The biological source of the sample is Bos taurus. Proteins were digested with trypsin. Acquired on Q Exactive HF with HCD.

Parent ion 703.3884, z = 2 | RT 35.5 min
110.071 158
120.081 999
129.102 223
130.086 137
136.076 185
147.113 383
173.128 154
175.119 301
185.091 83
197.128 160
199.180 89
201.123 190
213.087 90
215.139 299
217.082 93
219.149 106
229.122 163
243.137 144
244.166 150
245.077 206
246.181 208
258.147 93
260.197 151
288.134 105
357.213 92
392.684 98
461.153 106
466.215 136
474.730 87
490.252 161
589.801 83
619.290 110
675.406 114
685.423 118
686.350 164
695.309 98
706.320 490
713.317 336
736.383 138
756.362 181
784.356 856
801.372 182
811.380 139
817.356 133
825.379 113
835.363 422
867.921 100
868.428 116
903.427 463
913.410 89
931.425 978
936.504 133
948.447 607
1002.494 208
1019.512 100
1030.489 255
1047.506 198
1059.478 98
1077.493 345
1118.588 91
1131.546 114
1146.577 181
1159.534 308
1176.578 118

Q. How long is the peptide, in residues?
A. 12 residues in total.

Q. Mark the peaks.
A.
ion	m/z
y1 +K	147.11
y2 +L	260.20
b6	686.35
b7 +D	801.37
b8 +F	948.45
b8++	474.73
b9 +V	1047.51
b10 +V	1146.58
y1-H2O	129.10
y1-NH3	130.09
b7-NH3	784.36
b7-NH3++	392.68
b8-NH3	931.43
b8-NH3++	466.22
b9-NH3	1030.49
a9	1019.51
a10	1118.59
immonium F	120.08

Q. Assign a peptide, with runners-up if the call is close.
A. RATLEN[Deamidated]DFVVLK - 95%

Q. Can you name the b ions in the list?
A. b6, b7, b8, b9 and b10.